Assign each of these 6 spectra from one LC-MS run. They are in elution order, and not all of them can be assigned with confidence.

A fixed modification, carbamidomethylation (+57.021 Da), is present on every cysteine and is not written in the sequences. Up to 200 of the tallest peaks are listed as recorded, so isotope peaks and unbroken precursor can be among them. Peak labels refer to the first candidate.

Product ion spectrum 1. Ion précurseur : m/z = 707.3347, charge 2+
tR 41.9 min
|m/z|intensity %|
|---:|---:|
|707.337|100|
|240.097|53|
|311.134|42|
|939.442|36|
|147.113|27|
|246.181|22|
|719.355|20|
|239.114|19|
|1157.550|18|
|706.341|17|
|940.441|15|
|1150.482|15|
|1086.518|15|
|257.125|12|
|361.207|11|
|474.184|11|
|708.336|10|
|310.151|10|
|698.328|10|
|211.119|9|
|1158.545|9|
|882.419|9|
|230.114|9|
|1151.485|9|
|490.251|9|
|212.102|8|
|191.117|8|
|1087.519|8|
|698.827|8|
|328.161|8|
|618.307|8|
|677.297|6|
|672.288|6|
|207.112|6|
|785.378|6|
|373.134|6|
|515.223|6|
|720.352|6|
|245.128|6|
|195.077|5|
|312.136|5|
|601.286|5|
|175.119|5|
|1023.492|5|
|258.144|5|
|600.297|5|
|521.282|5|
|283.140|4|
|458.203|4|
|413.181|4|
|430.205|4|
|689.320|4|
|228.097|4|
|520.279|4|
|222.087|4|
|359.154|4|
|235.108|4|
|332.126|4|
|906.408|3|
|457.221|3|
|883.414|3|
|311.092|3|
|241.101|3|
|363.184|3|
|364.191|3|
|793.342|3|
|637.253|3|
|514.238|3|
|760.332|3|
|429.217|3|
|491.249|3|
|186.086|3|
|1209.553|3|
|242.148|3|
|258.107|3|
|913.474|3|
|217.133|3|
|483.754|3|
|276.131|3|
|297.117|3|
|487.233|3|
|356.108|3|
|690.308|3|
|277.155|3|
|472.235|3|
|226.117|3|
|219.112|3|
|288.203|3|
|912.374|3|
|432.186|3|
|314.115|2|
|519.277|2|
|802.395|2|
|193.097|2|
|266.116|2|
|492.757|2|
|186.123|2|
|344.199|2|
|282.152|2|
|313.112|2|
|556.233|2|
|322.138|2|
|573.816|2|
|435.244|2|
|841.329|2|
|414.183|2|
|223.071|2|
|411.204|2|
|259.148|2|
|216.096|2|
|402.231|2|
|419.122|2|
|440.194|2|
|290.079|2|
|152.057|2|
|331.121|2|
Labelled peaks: 147.113 y1 +K, 246.181 y2 +V, 361.207 y3 +D, 490.251 y4 +E, 618.307 y5 +Q, 719.355 y6 +T, 882.419 y7 +Y, 939.442 y8 +G, 1086.518 y9 +F, 1157.550 y10 +A, 257.125 b2 +QQ, 328.161 b3 +A, 472.235 y4-H2O, 600.297 y5-H2O, 601.286 y5-NH3, 239.114 b2-H2O, 240.097 b2-NH3, 310.151 b3-H2O, 311.134 b3-NH3, 457.221 b4-H2O, 458.203 b4-NH3, 514.238 b5-H2O, 515.223 b5-NH3, 677.297 b6-H2O, 906.408 b8-H2O, 1150.482 b10-H2O, 698.328 precursor-H2O++, 707.337 precursor++, 191.117 int(AF-CO), 212.102 int(TQ-H2O), 219.112 int(AF), 230.114 int(TQ), 258.107 int(QE), 322.138 int(GYT), 359.154 int(TQE), 373.134 int(QED), 474.184 int(TQED), 241.101 b2-NH3 M+1, 312.136 b3-NH3 M+1, 698.827 precursor-H2O++ M+1, 720.352 y6 M+1, 883.414 y7 M+1, 940.441 y8 M+1, 1087.519 y9 M+1, 1151.485 b10-H2O M+1, 1158.545 y10 M+1
Leading candidate: QQAFGYTQEDVK
Probability correct: 0.99
Matched intensity: 71%
Order not fixed by the main ion series: none

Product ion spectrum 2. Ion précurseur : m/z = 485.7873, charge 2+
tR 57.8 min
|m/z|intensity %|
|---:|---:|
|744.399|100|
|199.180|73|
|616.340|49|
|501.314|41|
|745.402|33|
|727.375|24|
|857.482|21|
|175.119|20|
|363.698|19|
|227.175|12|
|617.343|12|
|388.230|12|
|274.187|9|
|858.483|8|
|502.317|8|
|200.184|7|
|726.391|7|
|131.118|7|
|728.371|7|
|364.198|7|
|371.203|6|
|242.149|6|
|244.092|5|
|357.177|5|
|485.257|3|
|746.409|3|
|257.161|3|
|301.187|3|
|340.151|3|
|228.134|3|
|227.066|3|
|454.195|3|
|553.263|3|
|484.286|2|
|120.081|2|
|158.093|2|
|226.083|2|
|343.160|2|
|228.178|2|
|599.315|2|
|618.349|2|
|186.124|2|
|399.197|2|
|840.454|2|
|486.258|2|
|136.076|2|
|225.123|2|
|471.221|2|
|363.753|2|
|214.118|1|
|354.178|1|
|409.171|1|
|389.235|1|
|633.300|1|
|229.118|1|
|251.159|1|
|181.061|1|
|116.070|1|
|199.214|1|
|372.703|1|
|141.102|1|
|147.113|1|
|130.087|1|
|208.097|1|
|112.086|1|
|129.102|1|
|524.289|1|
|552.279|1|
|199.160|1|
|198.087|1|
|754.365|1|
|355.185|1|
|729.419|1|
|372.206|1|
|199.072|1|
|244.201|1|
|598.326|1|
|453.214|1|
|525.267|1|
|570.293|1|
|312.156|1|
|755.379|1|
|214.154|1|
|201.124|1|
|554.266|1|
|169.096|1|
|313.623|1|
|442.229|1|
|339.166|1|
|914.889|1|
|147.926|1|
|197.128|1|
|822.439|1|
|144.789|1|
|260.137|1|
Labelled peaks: 175.119 y1 +R, 274.187 y2 +V, 388.230 y3 +N, 501.314 y4 +L, 251.159 y4++, 616.340 y5 +D, 744.399 y6 +Q, 372.703 y6++, 857.482 y7 +L, 227.175 b2 +LL, 158.093 y1-NH3, 257.161 y2-NH3, 371.203 y3-NH3, 598.326 y5-H2O, 599.315 y5-NH3, 726.391 y6-H2O, 727.375 y6-NH3, 363.698 y6-H2O++, 840.454 y7-NH3, 199.180 a2, 186.124 int(NV-CO), 201.124 int(DL-CO), 214.118 int(NV), 214.154 int(LQ-CO), 228.134 int(LN), 229.118 int(DL), 242.149 int(LQ), 244.092 int(QD), 343.160 int(DLN), 357.177 int(LQD), 442.229 int(DLNV), 471.221 int(QDLN), 112.086 imm. R-NH3, 200.184 a2 M+1, 228.178 b2 M+1, 364.198 y6-H2O++ M+1, 372.206 y3-NH3 M+1, 389.235 y3 M+1, 502.317 y4 M+1, 617.343 y5 M+1, 618.349 y5 M+2, 728.371 y6-NH3 M+1, 745.402 y6 M+1, 746.409 y6 M+2, 858.483 y7 M+1
Leading candidate: LLQDLNVR
Probability correct: 0.99
Matched intensity: 87%
Order not fixed by the main ion series: none

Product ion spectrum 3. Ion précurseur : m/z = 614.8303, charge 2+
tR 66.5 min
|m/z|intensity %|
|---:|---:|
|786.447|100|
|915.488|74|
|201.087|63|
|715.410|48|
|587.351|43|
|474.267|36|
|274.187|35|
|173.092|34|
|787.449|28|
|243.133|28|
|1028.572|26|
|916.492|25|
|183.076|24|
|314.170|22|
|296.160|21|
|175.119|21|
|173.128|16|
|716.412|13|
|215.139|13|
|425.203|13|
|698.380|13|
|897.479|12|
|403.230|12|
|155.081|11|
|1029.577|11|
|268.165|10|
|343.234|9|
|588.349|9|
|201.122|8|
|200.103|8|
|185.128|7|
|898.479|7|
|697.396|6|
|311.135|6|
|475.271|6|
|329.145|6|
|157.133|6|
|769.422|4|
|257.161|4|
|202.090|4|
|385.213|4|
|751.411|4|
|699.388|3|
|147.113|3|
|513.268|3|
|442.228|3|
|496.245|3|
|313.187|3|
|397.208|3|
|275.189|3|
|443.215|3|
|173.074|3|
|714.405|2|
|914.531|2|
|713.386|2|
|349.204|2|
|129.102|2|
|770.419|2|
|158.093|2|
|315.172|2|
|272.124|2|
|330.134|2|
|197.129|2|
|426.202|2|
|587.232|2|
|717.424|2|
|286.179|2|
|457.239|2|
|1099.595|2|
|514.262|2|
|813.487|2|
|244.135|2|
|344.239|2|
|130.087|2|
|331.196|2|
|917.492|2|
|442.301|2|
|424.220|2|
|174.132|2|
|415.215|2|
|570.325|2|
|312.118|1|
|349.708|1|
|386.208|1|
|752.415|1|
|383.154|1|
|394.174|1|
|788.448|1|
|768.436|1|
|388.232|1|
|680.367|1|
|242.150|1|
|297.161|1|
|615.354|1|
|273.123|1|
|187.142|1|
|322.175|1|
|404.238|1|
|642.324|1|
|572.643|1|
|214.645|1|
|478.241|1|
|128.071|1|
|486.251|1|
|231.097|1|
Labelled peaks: 175.119 y1 +R, 274.187 y2 +V, 403.230 y3 +E, 474.267 y4 +A, 587.351 y5 +L, 715.410 y6 +Q, 786.447 y7 +A, 915.488 y8 +E, 1028.572 y9 +L, 201.087 b2 +EA, 314.170 b3 +L, 443.215 b4 +E, 158.093 y1-NH3, 257.161 y2-NH3, 457.239 y4-NH3, 570.325 y5-NH3, 697.396 y6-H2O, 698.380 y6-NH3, 349.204 y6-H2O++, 768.436 y7-H2O, 769.422 y7-NH3, 897.479 y8-H2O, 183.076 b2-H2O, 296.160 b3-H2O, 425.203 b4-H2O, 496.245 b5-H2O, 173.092 a2, 286.179 a3, 415.215 a4, 157.133 int(AL-CO), 185.128 int(AL), 200.103 int(AQ), 215.139 int(LE-CO), 242.150 int(QL), 243.133 int(LE), 311.135 int(EAQ-H2O), 313.187 int(AQL), 329.145 int(EAQ), 442.228 int(LEAQ), 202.090 b2 M+1, 244.135 int(LE) M+1, 275.189 y2 M+1, 297.161 b3-H2O M+1, 315.172 b3 M+1, 349.708 y6-H2O++ M+1, 475.271 y4 M+1, 588.349 y5 M+1, 699.388 y6-NH3 M+1, 716.412 y6 M+1, 770.419 y7-NH3 M+1, 787.449 y7 M+1, 788.448 y7 M+2, 898.479 y8-H2O M+1, 916.492 y8 M+1, 917.492 y8 M+2, 1029.577 y9 M+1
Leading candidate: EALEAQLAEVR
Probability correct: 0.99
Matched intensity: 86%
Order not fixed by the main ion series: E1-A2
Further peaks fit a co-eluting peptide: TVLTVNSAVPVK (2+, m/z 614.37): 147.113 y1, 201.122 b2, 343.234 y3, 442.301 y4, 813.487 y8, 914.531 y9

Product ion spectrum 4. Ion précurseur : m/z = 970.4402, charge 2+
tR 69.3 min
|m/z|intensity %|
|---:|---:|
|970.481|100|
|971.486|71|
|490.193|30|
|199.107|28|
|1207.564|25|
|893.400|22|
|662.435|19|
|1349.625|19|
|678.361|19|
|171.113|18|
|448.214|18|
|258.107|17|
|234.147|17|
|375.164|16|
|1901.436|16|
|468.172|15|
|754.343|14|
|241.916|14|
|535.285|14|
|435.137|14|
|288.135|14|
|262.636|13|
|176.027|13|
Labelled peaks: 234.147 y2 +SK, 893.400 y8, 1207.564 y11 +SVQ, 1349.625 y13 +AA, 199.107 b2 +TP, 171.113 a2, 258.107 int(DAA), 375.164 int(PNY), 490.193 int(PNYD)
Leading candidate: TPNYDAASVQEACDAISK
Probability correct: 0.90
Matched intensity: 35%
Order not fixed by the main ion series: T1-P2, N3-D5, S8-Q10, E11-I16, S17-K18

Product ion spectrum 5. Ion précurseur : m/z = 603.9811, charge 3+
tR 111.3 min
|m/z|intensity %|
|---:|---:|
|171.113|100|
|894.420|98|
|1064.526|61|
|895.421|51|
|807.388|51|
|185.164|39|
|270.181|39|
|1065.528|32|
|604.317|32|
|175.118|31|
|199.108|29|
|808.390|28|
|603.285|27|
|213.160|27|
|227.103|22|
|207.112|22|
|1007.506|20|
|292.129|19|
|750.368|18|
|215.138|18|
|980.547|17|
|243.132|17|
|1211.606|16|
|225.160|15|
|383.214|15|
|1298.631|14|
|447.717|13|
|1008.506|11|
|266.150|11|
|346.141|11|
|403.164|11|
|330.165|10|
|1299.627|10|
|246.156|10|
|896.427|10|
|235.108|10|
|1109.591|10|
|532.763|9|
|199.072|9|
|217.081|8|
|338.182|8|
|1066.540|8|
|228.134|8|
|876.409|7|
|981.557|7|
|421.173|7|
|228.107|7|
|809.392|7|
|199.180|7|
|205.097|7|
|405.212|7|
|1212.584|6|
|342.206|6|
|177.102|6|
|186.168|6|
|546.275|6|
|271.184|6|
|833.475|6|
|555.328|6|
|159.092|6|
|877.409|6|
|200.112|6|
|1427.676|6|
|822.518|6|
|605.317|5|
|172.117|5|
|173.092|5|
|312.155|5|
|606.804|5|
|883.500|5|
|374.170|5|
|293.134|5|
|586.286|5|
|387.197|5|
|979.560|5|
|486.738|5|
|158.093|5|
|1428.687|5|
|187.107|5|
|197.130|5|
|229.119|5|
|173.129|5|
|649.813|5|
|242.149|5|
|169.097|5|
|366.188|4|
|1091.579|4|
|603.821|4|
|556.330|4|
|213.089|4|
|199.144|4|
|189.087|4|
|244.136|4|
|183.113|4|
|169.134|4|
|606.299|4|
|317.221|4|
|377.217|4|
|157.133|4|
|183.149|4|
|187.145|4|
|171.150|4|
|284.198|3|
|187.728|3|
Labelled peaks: 175.118 y1 +R, 246.156 y2 +A, 383.214 y3 +H, 546.275 y4 +Y, 750.368 y6 +FG, 807.388 y7 +G, 894.420 y8 +S, 447.717 y8++, 1007.506 y9 +L, 1064.526 y10 +G, 532.763 y10++, 1211.606 y11 +F, 606.299 y11++, 1298.631 y12 +S, 649.813 y12++, 1427.676 y13 +E, 171.113 b2 +AV, 270.181 b3 +V, 158.093 y1-NH3, 366.188 y3-NH3, 876.409 y8-H2O, 171.150 int(VV-CO), 177.102 int(FG-CO), 185.164 int(VL-CO), 189.087 int(ES-CO), 199.072 int(ES-H2O), 199.144 int(VV), 205.097 int(FG), 207.112 int(SF-CO), 213.160 int(VL), 215.138 int(LE-CO), 217.081 int(ES), 235.108 int(SF), 243.132 int(LE), 292.129 int(SFG), 312.155 int(LES-H2O), 330.165 int(LES), 405.212 int(SFGL), 421.173 int(ESFG), 172.117 b2 M+1, 186.168 int(VL-CO) M+1, 244.136 int(LE) M+1, 271.184 b3 M+1, 293.134 int(SFG) M+1, 606.804 y11++ M+1, 808.390 y7 M+1, 809.392 y7 M+2, 877.409 y8-H2O M+1, 895.421 y8 M+1, 896.427 y8 M+2, 1008.506 y9 M+1, 1065.528 y10 M+1, 1066.540 y10 M+2, 1299.627 y12 M+1, 1428.687 y13 M+1
Leading candidate: AVVLESFGLSGFGYHAR
Probability correct: 0.99
Matched intensity: 71%
Order not fixed by the main ion series: A1-V2, F12-G13

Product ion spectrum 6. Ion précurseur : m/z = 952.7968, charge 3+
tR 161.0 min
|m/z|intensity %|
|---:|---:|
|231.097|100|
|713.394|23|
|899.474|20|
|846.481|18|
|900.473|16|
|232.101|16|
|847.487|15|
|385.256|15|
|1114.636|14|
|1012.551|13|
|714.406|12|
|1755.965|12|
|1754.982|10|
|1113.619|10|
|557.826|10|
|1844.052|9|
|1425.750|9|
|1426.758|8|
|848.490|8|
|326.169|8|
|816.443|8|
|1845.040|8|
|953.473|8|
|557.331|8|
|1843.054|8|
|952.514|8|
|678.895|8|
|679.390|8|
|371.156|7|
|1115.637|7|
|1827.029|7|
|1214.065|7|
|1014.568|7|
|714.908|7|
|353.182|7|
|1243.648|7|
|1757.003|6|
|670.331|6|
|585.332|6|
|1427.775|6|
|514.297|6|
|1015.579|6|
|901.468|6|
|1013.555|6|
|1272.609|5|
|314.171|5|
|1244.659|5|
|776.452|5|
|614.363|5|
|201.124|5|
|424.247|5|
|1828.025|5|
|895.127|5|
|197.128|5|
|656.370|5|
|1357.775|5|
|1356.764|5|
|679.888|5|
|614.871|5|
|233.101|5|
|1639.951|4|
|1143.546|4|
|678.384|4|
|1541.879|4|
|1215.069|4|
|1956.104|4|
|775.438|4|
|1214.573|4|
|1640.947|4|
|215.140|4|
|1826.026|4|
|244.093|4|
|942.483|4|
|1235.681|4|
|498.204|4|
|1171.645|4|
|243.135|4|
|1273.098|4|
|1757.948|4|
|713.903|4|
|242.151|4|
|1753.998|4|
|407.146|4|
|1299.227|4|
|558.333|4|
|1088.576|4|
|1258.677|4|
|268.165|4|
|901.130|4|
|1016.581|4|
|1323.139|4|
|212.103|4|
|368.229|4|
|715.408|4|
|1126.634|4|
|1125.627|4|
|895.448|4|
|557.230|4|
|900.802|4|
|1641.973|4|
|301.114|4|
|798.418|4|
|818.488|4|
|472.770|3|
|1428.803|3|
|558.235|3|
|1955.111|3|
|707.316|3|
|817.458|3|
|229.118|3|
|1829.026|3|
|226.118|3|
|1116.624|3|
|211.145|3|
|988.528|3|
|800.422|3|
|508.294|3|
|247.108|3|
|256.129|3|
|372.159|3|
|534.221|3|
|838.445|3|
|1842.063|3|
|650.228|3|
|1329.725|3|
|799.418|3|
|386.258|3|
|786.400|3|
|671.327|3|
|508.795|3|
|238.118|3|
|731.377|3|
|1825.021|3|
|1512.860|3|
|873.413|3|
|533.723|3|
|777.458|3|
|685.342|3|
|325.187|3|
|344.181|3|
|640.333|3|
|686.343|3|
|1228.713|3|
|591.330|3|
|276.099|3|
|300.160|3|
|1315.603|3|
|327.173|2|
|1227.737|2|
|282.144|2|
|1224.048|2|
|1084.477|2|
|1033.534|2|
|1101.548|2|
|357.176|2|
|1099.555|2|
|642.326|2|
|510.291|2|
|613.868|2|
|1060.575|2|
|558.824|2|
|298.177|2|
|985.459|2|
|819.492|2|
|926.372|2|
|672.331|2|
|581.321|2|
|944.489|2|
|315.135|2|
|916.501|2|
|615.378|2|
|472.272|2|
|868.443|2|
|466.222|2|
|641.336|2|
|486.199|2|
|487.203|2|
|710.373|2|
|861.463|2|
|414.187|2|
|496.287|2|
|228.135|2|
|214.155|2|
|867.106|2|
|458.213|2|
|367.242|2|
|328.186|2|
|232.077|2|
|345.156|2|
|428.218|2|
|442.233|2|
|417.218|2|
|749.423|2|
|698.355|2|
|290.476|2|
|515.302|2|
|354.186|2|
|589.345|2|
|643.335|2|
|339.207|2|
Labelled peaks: 385.256 y3 +PLR, 514.297 y4 +E, 585.332 y5 +A, 656.370 y6 +A, 713.394 y7 +G, 899.474 y8 +W, 1012.551 y9 +L, 1125.627 y10 +L, 1425.750 y13 +GDQ, 407.146 b3 +MQM(ox), 650.228 b6 +GGE, 926.372 b8 +YL, 367.242 y3-H2O, 368.229 y3-NH3, 496.287 y4-H2O, 1235.681 y11-H2O, 386.258 y3 M+1, 515.302 y4 M+1, 900.473 y8 M+1, 1013.555 y9 M+1, 1126.634 y10 M+1, 1426.758 y13 M+1
Leading candidate: MQM(ox)GGEYLSAFTVGDQLLWGAAEPLR
Probability correct: 0.65
Runners-up: M(ox)QMGGEYLSAFTVGDQLLWGAAEPLR (confidence 0.25)
Further peaks fit a co-eluting peptide: RGYLVSVAPAVLEALVDAKPVECALPD (3+, m/z 951.51): 231.097 y2, 344.181 y3, 589.345 b5, 846.481 b8, 1014.568 b10, 1214.573 y11, 1825.021 b18

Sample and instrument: Species sampled: Cupriavidus metallidurans CH34. Conditions of this sample: medium: Tris-buffered mineral salt medium with sodium gluconate. Digestion enzyme: trypsin. Precursors were fragmented using HCD; instrument: Orbitrap Exploris 480.